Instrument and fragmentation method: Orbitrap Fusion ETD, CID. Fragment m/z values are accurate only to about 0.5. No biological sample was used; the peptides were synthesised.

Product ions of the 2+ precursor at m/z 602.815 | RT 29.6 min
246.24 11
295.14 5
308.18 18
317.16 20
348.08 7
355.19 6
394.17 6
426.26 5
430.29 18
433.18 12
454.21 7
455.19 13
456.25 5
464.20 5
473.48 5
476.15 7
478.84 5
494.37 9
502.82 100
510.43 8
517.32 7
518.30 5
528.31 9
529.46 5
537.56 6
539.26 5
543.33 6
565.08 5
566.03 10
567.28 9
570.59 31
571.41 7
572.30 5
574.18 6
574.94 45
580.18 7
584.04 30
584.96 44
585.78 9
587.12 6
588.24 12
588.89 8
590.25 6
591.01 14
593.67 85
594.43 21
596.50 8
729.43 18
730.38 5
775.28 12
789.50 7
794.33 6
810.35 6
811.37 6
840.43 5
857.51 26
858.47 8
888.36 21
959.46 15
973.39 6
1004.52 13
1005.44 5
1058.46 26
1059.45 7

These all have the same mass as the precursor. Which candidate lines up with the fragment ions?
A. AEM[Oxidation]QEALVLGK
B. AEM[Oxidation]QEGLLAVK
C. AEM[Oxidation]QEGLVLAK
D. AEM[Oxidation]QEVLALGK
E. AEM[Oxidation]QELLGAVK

Answer: B
Count of matched b and y ions: 12 for A, 15 for B, 11 for C, 10 for D and 12 for E.

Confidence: 0.99
Interpreted peaks: y2 246.24, y3 317.16, y4 430.29, y5 543.33, y7 729.43, y8 857.51, y9 1004.52, y9++ 502.82, b3 348.08, b4 476.15, b7 775.28, b8 888.36, b9 959.46, b10 1058.46, y8-NH3 840.43, b5-H2O 587.12, b5-NH3 588.24, prec-H2O++ 593.67, y7 isotope 730.38, y8 isotope 858.47, y9 isotope 1005.44, b10 isotope 1059.45